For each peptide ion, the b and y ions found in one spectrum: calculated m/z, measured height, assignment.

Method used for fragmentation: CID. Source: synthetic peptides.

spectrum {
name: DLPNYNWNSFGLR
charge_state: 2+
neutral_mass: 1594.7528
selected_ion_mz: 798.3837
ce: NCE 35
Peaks
mz:229.118 int:0.001 = b2, mz:288.203 int:0.002 = y2, mz:326.171 int:0.001 = b3, mz:345.224 int:0.015 = y3, mz:347.188 int:0.001 = y6^2, mz:440.214 int:0.002 = b4,
mz:440.227 int:0.002 = y7^2, mz:492.293 int:0.016 = y4, mz:497.249 int:0.001 = y8^2, mz:578.780 int:0.001 = y9^2, mz:579.325 int:0.021 = y5, mz:603.277 int:0.022 = b5,
mz:635.802 int:0.001 = y10^2, mz:684.328 int:1.000 = y11^2, mz:693.368 int:0.035 = y6, mz:717.320 int:0.010 = b6, mz:740.870 int:0.016 = y12^2, mz:879.447 int:0.038 = y7,
mz:903.400 int:0.010 = b7, mz:993.490 int:0.061 = y8, mz:1017.442 int:0.007 = b8, mz:1104.474 int:0.006 = b9, mz:1156.553 int:0.022 = y9, mz:1251.543 int:0.006 = b10,
mz:1270.596 int:0.008 = y10, mz:1308.564 int:0.002 = b11, mz:1367.649 int:0.013 = y11, mz:1421.648 int:0.006 = b12
}

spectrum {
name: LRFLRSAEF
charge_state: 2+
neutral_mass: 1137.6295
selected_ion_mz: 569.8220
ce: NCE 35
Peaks
mz:166.086 int:0.048 = y1, mz:270.192 int:0.130 = b2, mz:295.129 int:0.013 = y2, mz:305.153 int:0.001 = y5^2, mz:343.727 int:0.190 = b5^2, mz:361.695 int:0.001 = y6^2,
mz:366.166 int:0.003 = y3, mz:387.243 int:0.102 = b6^2, mz:417.261 int:0.051 = b3, mz:422.761 int:0.124 = b7^2, mz:435.229 int:0.016 = y7^2, mz:453.198 int:0.009 = y4,
mz:487.283 int:1.000 = b8^2, mz:513.280 int:0.089 = y8^2, mz:530.345 int:0.106 = b4, mz:609.299 int:0.080 = y5, mz:686.446 int:0.021 = b5, mz:722.383 int:0.182 = y6,
mz:773.478 int:0.006 = b6, mz:844.515 int:0.008 = b7, mz:869.452 int:0.530 = y7, mz:973.558 int:0.003 = b8, mz:1025.553 int:0.001 = y8
}

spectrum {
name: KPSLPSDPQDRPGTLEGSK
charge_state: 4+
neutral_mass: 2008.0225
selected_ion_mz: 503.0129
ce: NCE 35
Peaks
mz:147.113 int:0.001 = y1, mz:157.097 int:0.001 = b3^2, mz:210.608 int:0.001 = y4^2, mz:226.155 int:0.013 = b2, mz:234.145 int:0.002 = y2, mz:262.166 int:0.007 = b5^2,
mz:267.150 int:0.001 = y5^2, mz:291.166 int:0.004 = y3, mz:305.682 int:0.005 = b6^2, mz:313.187 int:0.002 = b3, mz:317.674 int:0.001 = y6^2, mz:346.185 int:0.001 = y7^2,
mz:363.195 int:0.063 = b7^2, mz:394.711 int:0.003 = y8^2, mz:411.721 int:0.012 = b8^2, mz:420.209 int:0.010 = y4, mz:426.271 int:0.060 = b4, mz:428.890 int:1.000 = y12^3,
mz:440.230 int:0.001 = b12^3, mz:459.237 int:0.004 = b13^3, mz:467.232 int:0.074 = y13^3, mz:472.762 int:0.010 = y9^2, mz:475.751 int:0.023 = b9^2, mz:492.920 int:0.003 = b14^3,
mz:523.324 int:0.005 = b5, mz:528.594 int:0.038 = y15^3, mz:530.275 int:0.045 = y10^2, mz:530.614 int:0.045 = b15^3, mz:533.264 int:0.006 = b10^2, mz:533.293 int:0.006 = y5,
mz:566.288 int:0.002 = y16^3, mz:573.628 int:0.003 = b16^3, mz:592.636 int:0.006 = b17^3, mz:594.304 int:0.053 = y11^2, mz:595.299 int:0.011 = y17^3, mz:610.356 int:0.018 = b6,
mz:611.315 int:0.007 = b11^2, mz:627.650 int:0.011 = y18^3, mz:634.341 int:0.014 = y6, mz:642.831 int:0.321 = y12^2, mz:659.841 int:0.001 = b12^2, mz:688.352 int:0.001 = b13^2,
mz:691.362 int:0.004 = y7, mz:700.344 int:0.025 = y13^2, mz:725.383 int:0.200 = b7, mz:743.860 int:0.011 = y14^2, mz:788.415 int:0.001 = y8, mz:792.387 int:0.003 = y15^2,
mz:795.418 int:0.001 = b15^2, mz:822.436 int:0.003 = b8, mz:848.929 int:0.001 = y16^2, mz:888.450 int:0.001 = b17^2, mz:892.445 int:0.001 = y17^2, mz:944.516 int:0.001 = y9,
mz:950.494 int:0.001 = b9
}

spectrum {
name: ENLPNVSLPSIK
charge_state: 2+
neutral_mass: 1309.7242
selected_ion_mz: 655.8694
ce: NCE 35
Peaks
mz:244.093 int:0.084 = b2, mz:260.197 int:0.010 = y2, mz:347.229 int:0.018 = y3, mz:357.177 int:0.158 = b3, mz:372.237 int:0.003 = y7^2, mz:429.258 int:0.002 = y8^2,
mz:444.282 int:0.626 = y4, mz:477.785 int:1.000 = y9^2, mz:534.327 int:0.172 = y10^2, mz:557.366 int:0.144 = y5, mz:568.273 int:0.003 = b5, mz:644.398 int:0.623 = y6,
mz:667.341 int:0.043 = b6, mz:743.466 int:0.068 = y7, mz:754.373 int:0.019 = b7, mz:857.509 int:0.040 = y8, mz:867.457 int:0.122 = b8, mz:954.562 int:0.964 = y9,
mz:964.510 int:0.003 = b9, mz:1051.542 int:0.007 = b10, mz:1067.646 int:0.051 = y10, mz:1164.626 int:0.037 = b11
}

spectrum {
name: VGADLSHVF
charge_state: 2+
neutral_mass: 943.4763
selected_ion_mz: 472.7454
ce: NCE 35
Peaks
mz:157.097 int:0.334 = b2, mz:166.086 int:0.297 = y1, mz:228.134 int:0.219 = b3, mz:245.126 int:0.009 = y4^2, mz:265.155 int:0.145 = y2, mz:301.668 int:0.009 = y5^2,
mz:340.672 int:0.127 = b7^2, mz:343.161 int:0.488 = b4, mz:359.182 int:0.011 = y6^2, mz:390.206 int:0.527 = b8^2, mz:394.701 int:0.162 = y7^2, mz:402.214 int:0.213 = y3,
mz:423.211 int:0.050 = y8^2, mz:456.245 int:0.412 = b5, mz:489.246 int:1.000 = y4, mz:543.277 int:0.056 = b6, mz:602.330 int:0.625 = y5, mz:680.336 int:0.424 = b7,
mz:717.357 int:0.702 = y6, mz:779.405 int:0.661 = b8, mz:788.394 int:0.882 = y7, mz:845.415 int:0.950 = y8
}

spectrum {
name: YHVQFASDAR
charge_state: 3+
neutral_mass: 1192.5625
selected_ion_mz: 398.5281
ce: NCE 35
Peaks
mz:123.582 int:0.001 = y2^2, mz:151.068 int:0.001 = b2^2, mz:175.119 int:0.006 = y1, mz:181.095 int:0.001 = y3^2, mz:200.603 int:0.001 = b3^2, mz:224.611 int:0.073 = y4^2,
mz:246.156 int:0.089 = y2, mz:260.130 int:0.053 = y5^2, mz:264.632 int:0.073 = b4^2, mz:301.130 int:0.058 = b2, mz:338.166 int:0.145 = b5^2, mz:361.183 int:0.073 = y3,
mz:373.685 int:1.000 = b6^2, mz:400.198 int:0.017 = b3, mz:417.201 int:0.109 = b7^2, mz:448.215 int:0.752 = y4, mz:474.714 int:0.024 = b8^2, mz:510.233 int:0.006 = b9^2,
mz:515.757 int:0.003 = y9^2, mz:519.252 int:0.089 = y5, mz:528.257 int:0.174 = b4, mz:666.321 int:0.015 = y6, mz:675.325 int:0.123 = b5, mz:746.362 int:0.040 = b6,
mz:833.394 int:0.001 = b7
}

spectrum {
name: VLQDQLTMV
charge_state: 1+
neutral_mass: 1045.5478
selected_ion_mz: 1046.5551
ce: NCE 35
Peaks
mz:341.218 int:0.010 = b3, mz:350.174 int:0.002 = y3, mz:456.245 int:0.066 = b4, mz:463.258 int:0.003 = y4, mz:584.304 int:0.069 = b5, mz:591.317 int:0.025 = y5,
mz:697.388 int:0.249 = b6, mz:706.344 int:0.016 = y6, mz:798.436 int:0.309 = b7, mz:834.403 int:0.049 = y7, mz:929.476 int:1.000 = b8, mz:947.487 int:0.011 = y8
}

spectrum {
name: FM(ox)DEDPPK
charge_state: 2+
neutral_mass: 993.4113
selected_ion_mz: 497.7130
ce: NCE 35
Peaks
mz:147.113 int:0.007 = y1, mz:244.166 int:0.027 = y2, mz:293.148 int:0.001 = y5^2, mz:295.111 int:0.050 = b2, mz:341.218 int:1.000 = y3, mz:410.138 int:0.015 = b3,
mz:424.179 int:0.004 = y7^2, mz:456.245 int:0.013 = y4, mz:539.181 int:0.020 = b4, mz:585.288 int:0.008 = y5, mz:654.208 int:0.868 = b5, mz:700.315 int:0.116 = y6,
mz:751.260 int:0.005 = b6, mz:847.350 int:0.008 = y7, mz:848.313 int:0.014 = b7
}

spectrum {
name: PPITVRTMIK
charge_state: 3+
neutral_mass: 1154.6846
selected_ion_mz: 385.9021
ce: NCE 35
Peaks
mz:147.113 int:0.041 = y1, mz:195.113 int:0.005 = b2, mz:260.197 int:0.011 = y2, mz:308.197 int:0.098 = b3, mz:332.711 int:0.016 = b6^2, mz:374.231 int:0.028 = y6^2,
mz:391.237 int:0.008 = y3, mz:409.245 int:0.008 = b4, mz:424.755 int:0.017 = y7^2, mz:448.755 int:0.126 = b8^2, mz:481.297 int:0.078 = y8^2, mz:492.285 int:0.018 = y4,
mz:505.297 int:0.314 = b9^2, mz:508.313 int:0.008 = b5, mz:529.823 int:1.000 = y9^2, mz:648.386 int:0.004 = y5, mz:664.414 int:0.003 = b6, mz:747.455 int:0.002 = y6,
mz:765.462 int:0.001 = b7, mz:848.502 int:0.021 = y7, mz:896.502 int:0.014 = b8, mz:961.586 int:0.002 = y8
}

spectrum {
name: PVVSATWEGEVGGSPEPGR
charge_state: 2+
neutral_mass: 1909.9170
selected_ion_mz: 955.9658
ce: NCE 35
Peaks
mz:296.197 int:0.040 = b3, mz:329.193 int:0.328 = y3, mz:383.229 int:0.050 = b4, mz:428.220 int:0.040 = y9^2, mz:454.266 int:0.076 = b5, mz:458.236 int:0.012 = y4,
mz:555.289 int:0.769 = y5, mz:555.314 int:0.769 = b6, mz:585.773 int:0.011 = y12^2, mz:642.321 int:0.275 = y6, mz:678.813 int:0.027 = y13^2, mz:699.342 int:0.292 = y7,
mz:729.336 int:0.028 = y14^2, mz:741.393 int:0.081 = b7, mz:756.363 int:1.000 = y8, mz:764.855 int:0.010 = y15^2, mz:808.371 int:0.009 = y16^2, mz:855.432 int:0.455 = y9,
mz:857.905 int:0.096 = y17^2, mz:870.436 int:0.361 = b8, mz:907.439 int:0.021 = y18^2, mz:927.457 int:0.093 = b9, mz:984.474 int:0.124 = y10, mz:1041.496 int:0.832 = y11,
mz:1056.500 int:0.275 = b10, mz:1155.568 int:0.544 = b11, mz:1170.539 int:0.525 = y12, mz:1212.589 int:0.179 = b12, mz:1269.611 int:0.141 = b13, mz:1356.618 int:0.791 = y13,
mz:1356.643 int:0.791 = b14, mz:1453.696 int:0.022 = b15, mz:1457.666 int:0.334 = y14, mz:1528.703 int:0.117 = y15, mz:1582.738 int:0.365 = b16, mz:1615.735 int:0.129 = y16,
mz:1714.803 int:0.031 = y17, mz:1736.813 int:0.044 = b18
}

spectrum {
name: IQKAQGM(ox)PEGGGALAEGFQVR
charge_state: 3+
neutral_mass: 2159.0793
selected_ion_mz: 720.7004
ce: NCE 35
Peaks
mz:242.150 int:0.035 = b2, mz:274.187 int:0.043 = y2, mz:275.161 int:0.004 = y4^2, mz:285.174 int:0.009 = b5^2, mz:303.672 int:0.003 = y5^2, mz:368.193 int:0.004 = y6^2,
mz:370.245 int:0.027 = b3, mz:387.202 int:0.008 = b7^2, mz:402.246 int:0.107 = y3, mz:441.282 int:0.035 = b4, mz:460.253 int:0.030 = y8^2, mz:500.250 int:0.033 = b9^2,
mz:524.283 int:0.008 = y10^2, mz:549.314 int:0.185 = y4, mz:552.793 int:0.015 = y11^2, mz:557.271 int:0.038 = b11^2, mz:569.341 int:0.084 = b5, mz:581.304 int:0.047 = y12^2,
mz:585.782 int:0.046 = b12^2, mz:606.336 int:0.571 = y5, mz:621.301 int:0.205 = b13^2, mz:626.362 int:0.047 = b6, mz:645.826 int:0.160 = y13^2, mz:677.843 int:0.398 = b14^2,
mz:694.352 int:0.333 = y14^2, mz:713.361 int:0.043 = b15^2, mz:735.378 int:0.594 = y6, mz:767.870 int:0.053 = y15^2, mz:773.397 int:0.299 = b7, mz:777.883 int:0.316 = b16^2,
mz:806.393 int:1.000 = b17^2, mz:806.416 int:1.000 = y7, mz:860.410 int:0.033 = y17^2, mz:879.928 int:0.025 = b18^2, mz:895.928 int:0.054 = y18^2, mz:919.500 int:0.351 = y8,
mz:943.957 int:0.082 = b19^2, mz:990.537 int:0.059 = y9, mz:999.493 int:0.048 = b9, mz:1024.005 int:0.040 = y20^2, mz:1047.558 int:0.046 = y10, mz:1056.514 int:0.013 = b10,
mz:1104.580 int:0.040 = y11, mz:1113.536 int:0.036 = b11, mz:1161.601 int:0.077 = y12, mz:1170.557 int:0.011 = b12, mz:1241.594 int:0.032 = b13, mz:1290.644 int:0.002 = y13,
mz:1354.678 int:0.017 = b14, mz:1387.696 int:0.012 = y14, mz:1425.715 int:0.003 = b15
}

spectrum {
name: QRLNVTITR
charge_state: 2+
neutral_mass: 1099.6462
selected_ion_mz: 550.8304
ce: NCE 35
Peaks
mz:175.119 int:0.500 = y1, mz:276.167 int:0.242 = y2, mz:285.167 int:0.227 = b2, mz:295.187 int:0.002 = y5^2, mz:306.185 int:0.012 = b5^2, mz:352.208 int:0.002 = y6^2,
mz:356.709 int:0.068 = b6^2, mz:389.251 int:0.207 = y3, mz:398.251 int:0.055 = b3, mz:413.251 int:0.101 = b7^2, mz:463.775 int:0.074 = b8^2, mz:486.801 int:1.000 = y8^2,
mz:490.298 int:0.667 = y4, mz:512.294 int:0.207 = b4, mz:589.367 int:0.257 = y5, mz:611.362 int:0.225 = b5, mz:703.410 int:0.430 = y6, mz:712.410 int:0.245 = b6,
mz:816.494 int:0.959 = y7, mz:825.494 int:0.542 = b7, mz:926.542 int:0.512 = b8, mz:972.595 int:0.033 = y8
}